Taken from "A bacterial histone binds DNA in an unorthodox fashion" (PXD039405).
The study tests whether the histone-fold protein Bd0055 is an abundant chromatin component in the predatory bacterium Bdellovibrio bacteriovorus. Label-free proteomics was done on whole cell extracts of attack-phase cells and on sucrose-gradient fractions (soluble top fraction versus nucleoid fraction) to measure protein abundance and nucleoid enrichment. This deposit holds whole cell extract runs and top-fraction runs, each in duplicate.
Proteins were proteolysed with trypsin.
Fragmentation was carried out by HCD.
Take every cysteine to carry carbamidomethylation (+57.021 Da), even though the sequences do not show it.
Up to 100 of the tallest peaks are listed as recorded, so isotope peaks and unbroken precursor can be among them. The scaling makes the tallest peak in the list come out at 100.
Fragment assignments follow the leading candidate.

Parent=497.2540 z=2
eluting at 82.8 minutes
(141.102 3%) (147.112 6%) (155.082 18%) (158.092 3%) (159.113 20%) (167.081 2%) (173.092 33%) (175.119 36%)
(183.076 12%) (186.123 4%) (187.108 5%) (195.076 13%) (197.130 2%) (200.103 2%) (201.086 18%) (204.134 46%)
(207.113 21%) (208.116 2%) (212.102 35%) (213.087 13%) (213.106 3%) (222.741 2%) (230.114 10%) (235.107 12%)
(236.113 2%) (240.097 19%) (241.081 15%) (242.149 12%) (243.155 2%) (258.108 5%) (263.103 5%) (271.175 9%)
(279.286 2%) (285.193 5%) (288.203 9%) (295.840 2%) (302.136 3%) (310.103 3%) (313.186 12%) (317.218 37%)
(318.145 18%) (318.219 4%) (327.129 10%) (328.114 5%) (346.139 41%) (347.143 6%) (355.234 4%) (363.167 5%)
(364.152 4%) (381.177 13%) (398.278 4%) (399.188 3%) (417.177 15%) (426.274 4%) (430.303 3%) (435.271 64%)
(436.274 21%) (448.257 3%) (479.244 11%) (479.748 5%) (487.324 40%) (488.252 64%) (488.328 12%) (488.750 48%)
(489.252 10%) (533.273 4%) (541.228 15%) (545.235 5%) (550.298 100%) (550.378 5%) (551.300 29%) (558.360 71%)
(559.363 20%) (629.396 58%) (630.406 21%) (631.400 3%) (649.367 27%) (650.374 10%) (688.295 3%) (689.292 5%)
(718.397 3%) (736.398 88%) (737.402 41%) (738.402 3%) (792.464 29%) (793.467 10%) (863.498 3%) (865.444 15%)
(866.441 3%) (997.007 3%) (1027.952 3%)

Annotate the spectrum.
175.119: y(1); 288.203: y(2); 435.271: y(3); 550.298: y(4); 649.367: y(5); 736.398: y(6); 865.444: y(7); 258.108: b(2); 158.092: y(1)-NH3; 271.175: y(2)-NH3; 533.273: y(4)-NH3; 240.097: b(2)-H2O; 241.081: b(2)-NH3; 327.129: b(3)-H2O; 328.114: b(3)-NH3; 541.228: b(5)-H2O; 688.295: b(6)-H2O; 230.114: a(2); 488.252: p-H2O(2+); 159.113: internal-SV-CO; 187.108: internal-SV; 235.107: internal-DF-CO; 263.103: internal-DF; 302.136: internal-SVD; 236.113: internal-DF-CO+i; 436.274: y(3)+i; 488.750: p-H2O(2+)+i; 489.252: p-H2O(2+)+2i; 551.300: y(4)+i; 650.374: y(5)+i; 737.402: y(6)+i; 738.402: y(6)+2i; 866.441: y(7)+i

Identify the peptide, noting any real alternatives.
{"QESVDFLR": 0.99}
Looks chimeric with: EAYAAGLLGK (2+, m/z 496.77): 147.112: y(1); 201.086: b(2); 204.134: y(2); 317.218: y(3); 364.152: b(3); 430.303: y(4); 487.324: y(5); 558.360: y(6); 629.396: y(7); 792.464: y(8); 863.498: y(9)